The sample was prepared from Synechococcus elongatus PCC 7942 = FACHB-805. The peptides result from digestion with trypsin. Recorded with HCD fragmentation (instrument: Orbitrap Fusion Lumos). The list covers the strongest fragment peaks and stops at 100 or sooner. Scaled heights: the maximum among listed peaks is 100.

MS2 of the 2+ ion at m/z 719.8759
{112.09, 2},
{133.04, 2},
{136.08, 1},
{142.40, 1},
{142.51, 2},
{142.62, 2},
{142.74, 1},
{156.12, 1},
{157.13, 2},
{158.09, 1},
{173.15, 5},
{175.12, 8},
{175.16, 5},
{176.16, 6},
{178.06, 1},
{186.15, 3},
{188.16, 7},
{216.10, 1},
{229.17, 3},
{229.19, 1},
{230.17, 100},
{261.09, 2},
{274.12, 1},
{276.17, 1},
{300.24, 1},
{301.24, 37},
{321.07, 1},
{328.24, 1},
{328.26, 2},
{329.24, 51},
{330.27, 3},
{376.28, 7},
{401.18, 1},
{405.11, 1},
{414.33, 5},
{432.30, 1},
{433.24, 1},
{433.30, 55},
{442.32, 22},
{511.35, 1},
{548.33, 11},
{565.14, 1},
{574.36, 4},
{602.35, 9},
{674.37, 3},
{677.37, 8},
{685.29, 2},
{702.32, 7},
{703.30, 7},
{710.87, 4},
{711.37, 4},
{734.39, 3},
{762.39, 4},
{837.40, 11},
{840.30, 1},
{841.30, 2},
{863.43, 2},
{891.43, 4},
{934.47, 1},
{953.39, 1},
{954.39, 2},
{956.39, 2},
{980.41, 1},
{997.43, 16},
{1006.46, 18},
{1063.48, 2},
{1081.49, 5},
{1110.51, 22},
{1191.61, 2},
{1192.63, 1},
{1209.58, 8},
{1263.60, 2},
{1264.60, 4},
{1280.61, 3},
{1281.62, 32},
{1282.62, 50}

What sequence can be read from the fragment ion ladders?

Precursor m/z = 719.8759, charge = 2+, neutral mass = 1437.737 Da.

With water plus a proton (19.018) as the starting point, the y ladder from the C-terminus reads:
y1 376.28: +357.26 = K(+229.16)
y2 433.30: +57.02 = G
y3 548.33: +115.03 = a gap consistent with D
y4 677.37: +129.04 = E
y5 837.40: +160.03 = C(+57.02)
y6 997.43: +160.03 = C(+57.02)
y7 1110.51: +113.08 = L/I
The whole peptide (MH+) lies 328.23 above the last y ion, matching V with the terminal +229.16

From a start of one proton (1.007), the b ions read from the N-terminal end:
b1 329.24: +328.23 = V with the terminal +229.16
b2 442.32: +113.08 = L/I
b3 602.35: +160.03 = C(+57.02)
b4 762.39: +160.04 = C(+57.02)
b5 891.43: +129.04 = E
b6 1006.46: +115.03 = a gap consistent with D
b7 1063.48: +57.02 = G
Taking water and the last b ion from MH+ leaves 357.25 = K(+229.16)

What the steps support is [TMT6plex]-VLC[Carbamidomethyl]C[Carbamidomethyl]E[115.03]GK[TMT6plex]; they leave the rest open. Leu and Ile weigh the same, so both are written L.

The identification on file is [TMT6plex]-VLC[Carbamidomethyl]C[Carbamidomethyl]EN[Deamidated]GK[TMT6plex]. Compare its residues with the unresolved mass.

115.03 Da is N[Deamidated], whose residues add up to 115.027.
Whole peptide: calculated 1437.736 Da, measured 1437.737.

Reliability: confident
Peak labels: 230.17: intact tag; 433.30: y2; 329.24: b1; 301.24: a1; 442.32: b2; 1110.51: y7; 1006.46: b6; 997.43: y6; 548.33: y3; 837.40: y5; 602.35: b3; 677.37: y4; 376.28: y1; 414.33: a2; 891.43: b5; 711.37: p-17^2+; 574.36: a3; 762.39: b4; 710.87: p-18^2+; 734.39: a4; 863.43: a5; 1063.48: b7; 133.04: imm(C(cam)); 274.12: int LC[Carbamidomethyl]; 980.41: y6-17; 405.11: int C[Carbamidomethyl]EN[Deamidated]; 321.07: int C[Carbamidomethyl]C[Carbamidomethyl]; 565.14: int C[Carbamidomethyl]C[Carbamidomethyl]EN[Deamidated]